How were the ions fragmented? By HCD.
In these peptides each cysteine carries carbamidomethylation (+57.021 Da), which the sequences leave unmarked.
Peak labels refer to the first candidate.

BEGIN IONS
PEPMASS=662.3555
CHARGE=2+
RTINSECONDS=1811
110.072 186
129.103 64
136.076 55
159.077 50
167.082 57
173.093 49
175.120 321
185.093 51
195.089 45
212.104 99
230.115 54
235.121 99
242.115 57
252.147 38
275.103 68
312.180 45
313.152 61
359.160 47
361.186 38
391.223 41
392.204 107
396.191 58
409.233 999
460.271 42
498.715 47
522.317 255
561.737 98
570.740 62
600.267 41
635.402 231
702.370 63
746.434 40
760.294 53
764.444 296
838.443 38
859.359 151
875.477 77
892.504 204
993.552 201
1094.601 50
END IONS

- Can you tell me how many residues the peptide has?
  Number of residues: 12.

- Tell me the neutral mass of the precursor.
  Using (m/z − 1.00728) × 2, the mass is 1322.696 Da.

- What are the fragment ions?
  409.233 [y3], 175.120 [y1], 764.444 [y6], 522.317 [y4], 635.402 [y5], 892.504 [y7], 993.552 [y8], 110.072 [imm H], 392.204 [y3-NH3], 212.104 [b3-H2O], 235.121 [internal PH], 875.477 [y7-NH3], 313.152 [b4-H2O], 230.115 [b3], 1094.601 [y9], 159.077 [b2], 173.093 [internal AT], 359.160 [internal TQE], 312.180 [y2], 391.223 [y3-H2O], 746.434 [y6-H2O]

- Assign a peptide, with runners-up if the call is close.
  ASATTQEIIPHR, confident, 99%

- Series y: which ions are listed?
  y1, y2, y3, y4, y5, y6, y7, y8 and y9.

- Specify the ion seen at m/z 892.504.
  m/z 892.504 is y7: the last 7 residues (QEIIPHR), charge 1+.